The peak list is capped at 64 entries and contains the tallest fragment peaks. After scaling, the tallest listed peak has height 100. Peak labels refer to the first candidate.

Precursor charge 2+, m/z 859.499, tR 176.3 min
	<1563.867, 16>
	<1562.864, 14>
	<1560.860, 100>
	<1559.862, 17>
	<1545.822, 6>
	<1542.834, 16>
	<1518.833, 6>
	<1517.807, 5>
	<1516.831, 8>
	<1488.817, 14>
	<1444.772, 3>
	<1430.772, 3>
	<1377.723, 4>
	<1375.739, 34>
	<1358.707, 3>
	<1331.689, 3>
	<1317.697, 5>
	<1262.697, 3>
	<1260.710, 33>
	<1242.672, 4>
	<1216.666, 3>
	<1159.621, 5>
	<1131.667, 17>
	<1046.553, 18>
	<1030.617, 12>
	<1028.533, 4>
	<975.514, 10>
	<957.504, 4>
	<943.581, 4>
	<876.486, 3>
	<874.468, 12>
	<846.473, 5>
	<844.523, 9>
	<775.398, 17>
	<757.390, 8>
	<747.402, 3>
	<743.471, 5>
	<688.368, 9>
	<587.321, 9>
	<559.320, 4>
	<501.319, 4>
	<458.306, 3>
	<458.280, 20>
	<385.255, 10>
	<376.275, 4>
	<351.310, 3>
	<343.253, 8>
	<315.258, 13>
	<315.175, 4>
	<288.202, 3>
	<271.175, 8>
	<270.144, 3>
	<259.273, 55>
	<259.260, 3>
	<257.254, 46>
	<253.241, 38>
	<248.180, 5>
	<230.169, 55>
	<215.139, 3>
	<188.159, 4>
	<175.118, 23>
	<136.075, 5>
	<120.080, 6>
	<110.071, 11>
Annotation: 230.169 intact tag, 1375.739 y13, 1260.710 y12, 175.118 y1, 458.280 b2, 1046.553 b8, 775.398 b5, 1131.667 y11, 315.258 a1, 1030.617 y10, 874.468 b6, 975.514 b7, 844.523 y8, 587.321 b3, 688.368 b4, 343.253 b1, 757.390 b5-H2O, 271.175 y2-NH3, 1159.621 b9, 1317.697 b11, 743.471 y7, 846.473 a6, 957.504 b7-H2O, 1028.533 b8-H2O, 1242.672 b10-H2O, 943.581 y9, 559.320 a3, 1430.772 b12, 747.402 a5, 1358.707 y13-NH3, 288.202 y2, 458.306 y4
ID: (tmt)-IDETSVTALTGIIR, 0.99
Mods: a TMT 6/10/11-plex tag on the N-terminus
Molecular formula: C72[13C]4H133N18[15N]O25
Calculated mass: 1716.9825 Da
Species: Mytilus galloprovincialis
Measured neutral mass: 1716.983 Da
Order not shown by the fragments: none

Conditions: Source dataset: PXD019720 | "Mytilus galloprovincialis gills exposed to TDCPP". Species: Mytilus galloprovincialis. Experimental condition: run type: fraction series; material: gills; mixed conditions: control, solvent control (acetone) and TDCPP 10 µg/L at 7 and 28 days; extract: high pH reversed-phase peptide fraction; fraction: fraction 5. Digestion enzyme: trypsin. The data come from LTQ Orbitrap Elite.